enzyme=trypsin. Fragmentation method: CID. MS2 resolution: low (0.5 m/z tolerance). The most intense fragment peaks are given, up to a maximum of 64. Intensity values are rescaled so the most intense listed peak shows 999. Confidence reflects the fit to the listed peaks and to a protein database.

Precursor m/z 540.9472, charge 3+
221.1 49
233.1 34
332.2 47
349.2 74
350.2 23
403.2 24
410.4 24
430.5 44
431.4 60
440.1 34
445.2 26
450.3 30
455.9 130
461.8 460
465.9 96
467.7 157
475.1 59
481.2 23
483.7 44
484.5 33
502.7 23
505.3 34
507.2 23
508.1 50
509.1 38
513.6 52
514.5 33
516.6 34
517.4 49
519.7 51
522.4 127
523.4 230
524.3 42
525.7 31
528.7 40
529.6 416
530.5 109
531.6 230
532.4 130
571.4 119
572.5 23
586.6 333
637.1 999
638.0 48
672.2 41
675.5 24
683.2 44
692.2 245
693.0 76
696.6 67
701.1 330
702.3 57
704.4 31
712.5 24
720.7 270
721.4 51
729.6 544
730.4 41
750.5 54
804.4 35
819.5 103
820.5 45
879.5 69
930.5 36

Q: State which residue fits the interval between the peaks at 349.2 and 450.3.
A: Delta = 101.1; match: threonine (T) (residue mass 101.0).

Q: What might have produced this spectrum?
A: YGQTIKPM[Oxidation]DPEVVK, 98%

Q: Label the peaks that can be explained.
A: {"y5": 571.4, "y8 +PM[Oxidation]D": 930.5, "y8++": 465.9, "y9++ +K": 529.6, "y10++ +I": 586.6, "y11++ +T": 637.1, "y12++ +Q": 701.1, "y12+++": 467.7, "y13++ +G": 729.6, "b2 +YG": 221.1, "b3 +Q": 349.2, "b4 +T": 450.3, "b3-NH3": 332.2, "y12-H2O++ or y12-NH3++": 692.2, "b3 isotope": 350.2, "y5 isotope": 572.5}

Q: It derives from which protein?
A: Oxaloacetate decarboxylase, alpha subunit (SAMN02745229_02299, A0A1M5ZJA4, Butyrivibrio fibrisolvens), residues 381 to 394.

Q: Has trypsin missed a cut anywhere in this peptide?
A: Missed cleavages: none.

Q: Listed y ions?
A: y5, y8, y9, y10, y11, y12 and y13.

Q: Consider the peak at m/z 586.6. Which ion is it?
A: Peak at m/z 586.6, assigned y10++: the last 10 residues (IKPMDPEVVK), charge 2+.